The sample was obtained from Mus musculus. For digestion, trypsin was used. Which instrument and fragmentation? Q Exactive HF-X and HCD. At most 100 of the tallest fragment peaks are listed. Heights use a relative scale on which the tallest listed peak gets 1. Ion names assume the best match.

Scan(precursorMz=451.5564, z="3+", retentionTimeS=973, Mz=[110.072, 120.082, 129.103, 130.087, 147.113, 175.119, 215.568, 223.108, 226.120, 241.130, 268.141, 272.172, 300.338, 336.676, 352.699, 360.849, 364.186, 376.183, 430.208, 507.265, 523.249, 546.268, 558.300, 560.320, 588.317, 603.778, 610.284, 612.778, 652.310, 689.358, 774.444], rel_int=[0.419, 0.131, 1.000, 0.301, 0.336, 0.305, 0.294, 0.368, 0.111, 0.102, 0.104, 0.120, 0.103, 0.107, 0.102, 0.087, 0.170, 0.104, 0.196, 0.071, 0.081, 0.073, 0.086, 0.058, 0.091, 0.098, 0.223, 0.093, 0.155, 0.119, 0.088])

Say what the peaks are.
  147.113 y1
  376.183 y3
  523.249 y4
  610.284 y5
  430.208 b4
  558.300 b5
  546.268 b10++
  603.778 b11++
  129.103 y1-H2O
  130.087 y1-NH3
  241.130 b2-NH3
  120.082 imm F

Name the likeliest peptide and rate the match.
TRGDKGQSFNDK
Confidence: confident

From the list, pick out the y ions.
y1, y3, y4 and y5.

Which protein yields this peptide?
Isoform 3 of Disks large homolog 1 (Dlg1, Q811D0-3), residues 664 to 675.